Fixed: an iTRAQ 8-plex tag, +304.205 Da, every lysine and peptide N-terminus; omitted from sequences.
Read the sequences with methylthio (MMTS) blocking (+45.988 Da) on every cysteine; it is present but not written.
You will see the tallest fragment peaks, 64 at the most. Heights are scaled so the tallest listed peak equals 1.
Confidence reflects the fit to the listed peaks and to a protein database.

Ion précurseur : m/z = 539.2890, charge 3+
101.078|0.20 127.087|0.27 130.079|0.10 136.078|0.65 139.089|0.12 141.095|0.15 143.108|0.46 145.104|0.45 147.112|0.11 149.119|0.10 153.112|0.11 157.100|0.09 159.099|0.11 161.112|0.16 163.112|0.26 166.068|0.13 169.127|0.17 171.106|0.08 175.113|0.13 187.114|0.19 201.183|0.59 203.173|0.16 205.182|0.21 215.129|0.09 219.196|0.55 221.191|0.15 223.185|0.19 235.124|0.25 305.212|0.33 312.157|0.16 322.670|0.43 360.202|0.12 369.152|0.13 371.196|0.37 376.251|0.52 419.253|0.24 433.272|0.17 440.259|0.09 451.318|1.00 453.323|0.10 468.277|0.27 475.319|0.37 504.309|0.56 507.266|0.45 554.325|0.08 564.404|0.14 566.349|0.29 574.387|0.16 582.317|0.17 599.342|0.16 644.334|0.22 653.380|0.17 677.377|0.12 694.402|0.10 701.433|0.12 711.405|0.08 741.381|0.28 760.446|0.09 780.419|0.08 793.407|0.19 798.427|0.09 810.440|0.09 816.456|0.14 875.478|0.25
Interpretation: AVVADDPHFQGR
Estimated confidence: 0.99
Mods: only the fixed ones
Elemental formula: C64[13C]7H110N21[15N]O21
Calculated mass: 1614.8421 Da
Explained intensity: 25%
Bonds covered: 8 of 11
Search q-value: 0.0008
Residues whose order the peaks leave open: A4-D5, Q10-R12
What each peak is: 376.25 b1 | 507.27 y4 | 322.67 y5++ | 371.20 y6++ | 475.32 b2 | 305.21 intact tag | 741.38 y6 | 875.48 b6 | 644.33 y5 | 574.39 b3 | 360.20 y3 | 760.45 b5

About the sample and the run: Organisms in this study: Lupinus albus and Lupinus mutabilis. Experimental condition: material: embryonic axes; time: 96 h in vitro culture; medium: Heller medium. The digest was prepared with trypsin. MS/MS acquired on Q Exactive.